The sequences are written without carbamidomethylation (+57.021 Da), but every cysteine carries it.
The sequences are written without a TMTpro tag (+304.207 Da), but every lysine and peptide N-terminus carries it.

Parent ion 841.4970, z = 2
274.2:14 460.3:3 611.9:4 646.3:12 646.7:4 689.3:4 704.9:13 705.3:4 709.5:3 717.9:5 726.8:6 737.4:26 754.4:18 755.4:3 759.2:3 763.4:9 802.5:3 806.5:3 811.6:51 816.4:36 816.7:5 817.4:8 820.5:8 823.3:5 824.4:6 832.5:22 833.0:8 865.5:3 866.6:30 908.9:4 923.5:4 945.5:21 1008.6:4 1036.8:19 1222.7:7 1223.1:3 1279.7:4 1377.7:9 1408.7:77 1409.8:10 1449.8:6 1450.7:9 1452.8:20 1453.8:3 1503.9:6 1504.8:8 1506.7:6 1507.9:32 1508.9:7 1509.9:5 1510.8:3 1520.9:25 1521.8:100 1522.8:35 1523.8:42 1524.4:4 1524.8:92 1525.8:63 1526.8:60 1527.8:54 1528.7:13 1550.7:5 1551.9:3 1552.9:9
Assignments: y2+ at 274.2; y4+ at 460.3; b5++ at 611.9; y5+ at 646.3; b7++ at 704.9; a1+ at 709.5; b1+ at 737.4; b8++ at 754.4; y7+ at 816.4; p-H2O++ at 832.5; b2+ at 866.6; b3+ at 923.5; y8+ at 945.5; a4+ at 1008.6; b4+ at 1036.8; b5+ at 1222.7; b6+ at 1279.7; b7+ at 1408.7; b7+ 13C at 1409.8; b8+ at 1507.9; b8+ 13C at 1508.9
Matches:
- KEGIWGEVR (prob. 99%)
Error: -0.8 ppm | Neutral mass: 1680.979 Da

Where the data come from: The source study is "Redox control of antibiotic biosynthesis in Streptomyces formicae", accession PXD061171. Taxonomy: Streptomyces formicae. The sample: material: whole-cell biomass; medium: SFM agar; time: 5 days growth. The proteins had been digested by trypsin. Mass spectrometer Orbitrap Eclipse, fragmentation CID. Low-resolution MS/MS; allow 0.5 m/z on fragment masses.